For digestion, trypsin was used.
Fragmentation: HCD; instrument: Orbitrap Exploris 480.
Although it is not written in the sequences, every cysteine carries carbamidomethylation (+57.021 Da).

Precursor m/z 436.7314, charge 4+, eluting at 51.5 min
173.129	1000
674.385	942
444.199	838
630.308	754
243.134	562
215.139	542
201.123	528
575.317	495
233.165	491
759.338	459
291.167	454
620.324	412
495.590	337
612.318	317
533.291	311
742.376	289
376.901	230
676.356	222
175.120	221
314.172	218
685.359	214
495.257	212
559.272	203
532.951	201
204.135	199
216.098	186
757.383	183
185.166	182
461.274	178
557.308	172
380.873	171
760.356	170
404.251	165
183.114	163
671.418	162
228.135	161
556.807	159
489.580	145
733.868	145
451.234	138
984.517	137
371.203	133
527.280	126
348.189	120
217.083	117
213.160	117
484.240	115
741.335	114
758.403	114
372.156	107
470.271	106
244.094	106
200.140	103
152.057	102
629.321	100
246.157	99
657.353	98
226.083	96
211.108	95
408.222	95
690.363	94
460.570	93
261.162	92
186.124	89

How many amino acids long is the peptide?
The peptide has 15 residues.

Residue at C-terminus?
Residue: lysine (K).

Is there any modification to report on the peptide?
Nope.

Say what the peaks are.
204.135 (y2); 291.167 (y3); 404.251 (y4); 533.291 (y5); 620.324 (y6); 757.383 (y7); 984.517 (y9); 556.807 (y10^2+); 685.359 (y12^2+); 742.376 (y13^2+); 495.257 (y13^3+); 532.951 (y14^3+); 261.162 (b2); 186.124 (y2-H2O); 612.318 (y11-NH3^2+); 676.356 (y12-H2O^2+); 733.868 (y13-NH3^2+); 233.165 (a2); 371.203 (internal QKN); 495.590 (y13^3+ isotope); 557.308 (y10^2+ isotope)

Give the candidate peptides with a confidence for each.
FLNEQKNLHSEISGK
How sure: 0.99
Competing matches: none

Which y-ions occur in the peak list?
y2, y3, y4, y5, y6, y7, y9, y10, y12, y13 and y14.

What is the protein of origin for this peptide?
Desmoplakin (DSP, P15924), residues 926 to 940.

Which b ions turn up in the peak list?
b2.